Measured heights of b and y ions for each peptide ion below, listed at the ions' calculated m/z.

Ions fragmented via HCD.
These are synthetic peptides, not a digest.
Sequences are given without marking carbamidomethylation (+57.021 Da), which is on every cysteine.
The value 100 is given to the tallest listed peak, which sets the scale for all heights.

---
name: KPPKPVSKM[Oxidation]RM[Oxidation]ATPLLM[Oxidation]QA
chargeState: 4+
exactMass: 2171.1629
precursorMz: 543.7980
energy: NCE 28
peak_list:
  218.114: 24  # y2
  226.155: 16  # b2
  323.208: 2  # b3
  365.149: 7  # y3
  451.303: 1  # b4
  495.607: 7  # b13³⁺
  527.958: 7  # b14³⁺
  565.653: 63  # b15³⁺
  603.348: 100  # b16³⁺
  652.359: 34  # b17³⁺
  688.370: 3  # y6
  695.046: 4  # b18³⁺
  742.907: 5  # b13²⁺
  847.976: 31  # b15²⁺
  904.518: 14  # b16²⁺
  978.036: 1  # b17²⁺

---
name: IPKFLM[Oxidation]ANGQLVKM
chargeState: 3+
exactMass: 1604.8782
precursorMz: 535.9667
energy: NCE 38
peak_list:
  150.058: 26  # y1
  211.144: 7  # b2
  278.153: 100  # y2
  377.222: 19  # y3
  486.307: 12  # b4
  490.306: 9  # y4
  599.392: 5  # b5
  675.386: 15  # y6
  746.904: 11  # y13²⁺
  789.429: 9  # y7
  860.466: 12  # y8
  1007.501: 5  # y9
  1116.587: 17  # b10
  1267.654: 8  # y11

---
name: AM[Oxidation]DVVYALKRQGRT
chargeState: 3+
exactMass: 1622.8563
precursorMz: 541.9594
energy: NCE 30
peak_list:
  120.066: 2  # y1
  219.080: 9  # b2
  309.178: 1  # y5²⁺
  334.107: 10  # b3
  373.225: 1  # y6²⁺
  429.767: 1  # y7²⁺
  433.175: 3  # b4
  461.247: 1  # y4
  465.286: 3  # y8²⁺
  532.244: 1  # b5
  546.817: 21  # y9²⁺
  596.352: 42  # y10²⁺
  617.348: 1  # y5
  645.886: 22  # y11²⁺
  674.856: 1  # b12²⁺
  703.399: 100  # y12²⁺
  776.917: 4  # y13²⁺

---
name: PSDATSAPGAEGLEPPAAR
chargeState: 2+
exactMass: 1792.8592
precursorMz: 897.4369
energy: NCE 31
peak_list:
  175.119: 3  # y1
  185.092: 4  # b2
  246.156: 2  # y2
  300.119: 22  # b3
  371.156: 17  # b4
  414.246: 2  # y4
  472.204: 8  # b5
  511.299: 49  # y5
  559.236: 5  # b6
  582.804: 6  # y12²⁺
  618.323: 1  # y13²⁺
  630.273: 9  # b7
  640.341: 4  # y6
  727.326: 1  # b8
  753.425: 1  # y7
  784.347: 1  # b9
  810.447: 12  # y8
  855.384: 1  # b10
  939.489: 6  # y9
  984.427: 1  # b11
  1010.527: 4  # y10
  1067.548: 6  # y11
  1164.601: 100  # y12
  1235.638: 13  # y13
  1283.575: 2  # b14
  1322.670: 17  # y14
  1423.718: 9  # y15
  1494.755: 2  # y16
  1609.782: 2  # y17
  1696.814: 1  # y18

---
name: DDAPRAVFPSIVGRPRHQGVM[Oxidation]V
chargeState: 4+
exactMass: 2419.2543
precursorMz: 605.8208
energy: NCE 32
peak_list:
  118.086: 11  # y1
  231.061: 22  # b2
  265.122: 9  # y2
  302.098: 4  # b3
  313.648: 7  # b6²⁺
  363.182: 5  # b7²⁺
  436.717: 4  # b8²⁺
  516.952: 32  # y14³⁺
  565.975: 4  # y15³⁺
  576.806: 10  # y10²⁺
  626.341: 21  # y11²⁺
  682.883: 17  # y12²⁺
  686.364: 20  # b19³⁺
  707.062: 20  # y19³⁺
  719.387: 40  # b20³⁺
  725.358: 81  # b7
  726.399: 58  # y13²⁺
  730.741: 22  # y20³⁺
  768.399: 38  # b21³⁺
  769.083: 22  # y21³⁺
  774.925: 100  # y14²⁺
  848.459: 7  # y15²⁺
  872.426: 65  # b8

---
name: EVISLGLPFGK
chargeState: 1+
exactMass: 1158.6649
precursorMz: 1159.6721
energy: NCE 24
peak_list:
  448.255: 100  # y4
  561.340: 6  # y5
  599.340: 16  # b6
  618.361: 19  # y6
  712.424: 18  # b7
  731.445: 6  # y7
  818.477: 16  # y8
  931.561: 5  # y9
  956.545: 4  # b9
  1013.567: 3  # b10

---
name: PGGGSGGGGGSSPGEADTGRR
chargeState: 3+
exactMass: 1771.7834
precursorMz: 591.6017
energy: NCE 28
peak_list:
  155.081: 12  # b2
  212.103: 8  # b3
  245.148: 35  # y4²⁺
  269.124: 9  # b4
  338.180: 6  # y6²⁺
  356.156: 12  # b5
  479.739: 4  # y9²⁺
  489.289: 4  # y4
  623.792: 6  # y13²⁺
  652.303: 14  # y14²⁺
  680.814: 24  # y15²⁺
  709.324: 49  # y16²⁺
  752.840: 21  # y17²⁺
  781.351: 16  # y18²⁺
  809.862: 44  # y19²⁺
  838.373: 100  # y20²⁺
  1284.509: 8  # b17

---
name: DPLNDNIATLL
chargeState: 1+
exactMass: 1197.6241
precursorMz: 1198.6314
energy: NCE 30
peak_list:
  213.087: 11  # b2
  326.171: 12  # b3
  440.214: 84  # b4
  555.241: 39  # b5
  669.284: 84  # b6
  782.368: 100  # b7
  853.405: 29  # b8
  954.453: 18  # b9
  1067.537: 10  # b10

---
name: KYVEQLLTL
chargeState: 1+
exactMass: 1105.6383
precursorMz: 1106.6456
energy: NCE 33
peak_list:
  233.150: 7  # y2
  292.166: 14  # b2
  391.234: 39  # b3
  520.277: 29  # b4
  648.335: 48  # b5
  761.419: 100  # b6
  874.503: 70  # b7
  975.551: 26  # b8

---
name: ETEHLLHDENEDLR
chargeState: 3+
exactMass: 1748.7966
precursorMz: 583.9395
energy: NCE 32
peak_list:
  175.119: 15  # y1
  231.098: 4  # b2
  288.203: 100  # y2
  403.230: 5  # y3
  488.230: 5  # b8²⁺
  514.226: 17  # y8²⁺
  532.273: 7  # y4
  570.768: 11  # y9²⁺
  609.773: 5  # b10²⁺
  610.283: 11  # b5
  627.310: 10  # y10²⁺
  646.315: 17  # y5
  695.839: 11  # y11²⁺
  731.808: 8  # b12²⁺
  760.360: 7  # y12²⁺
  775.358: 11  # y6
  810.884: 4  # y13²⁺
  890.385: 29  # y7
  1027.444: 9  # y8
  1140.528: 7  # y9

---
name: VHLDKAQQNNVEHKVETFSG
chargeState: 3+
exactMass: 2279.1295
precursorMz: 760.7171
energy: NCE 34
peak_list:
  163.071: 25  # y2
  237.135: 100  # b2
  310.140: 7  # y3
  350.219: 28  # b3
  465.246: 9  # b4
  574.794: 4  # b10²⁺
  757.379: 5  # b13²⁺
  767.393: 7  # y7
  821.426: 8  # b14²⁺
  870.961: 6  # b15²⁺
  904.452: 10  # y8
  965.966: 5  # y17²⁺
  1022.508: 10  # y18²⁺
  1033.495: 9  # y9
  1148.581: 5  # b10
  1247.649: 6  # b11
  1360.649: 6  # y12

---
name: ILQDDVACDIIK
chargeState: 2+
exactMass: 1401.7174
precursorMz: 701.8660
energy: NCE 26
peak_list:
  147.113: 24  # y1
  227.175: 76  # b2
  260.197: 17  # y2
  355.234: 25  # b3
  360.191: 3  # y6²⁺
  373.281: 8  # y3
  409.726: 2  # y7²⁺
  470.261: 8  # b4
  488.308: 11  # y4
  585.288: 9  # b5
  588.782: 48  # y10²⁺
  645.324: 25  # y11²⁺
  648.339: 42  # y5
  684.356: 7  # b6
  719.376: 94  # y6
  755.393: 2  # b7
  818.444: 27  # y7
  933.471: 34  # y8
  1030.451: 5  # b9
  1048.498: 100  # y9
  1143.535: 3  # b10
  1176.557: 75  # y10
  1289.641: 10  # y11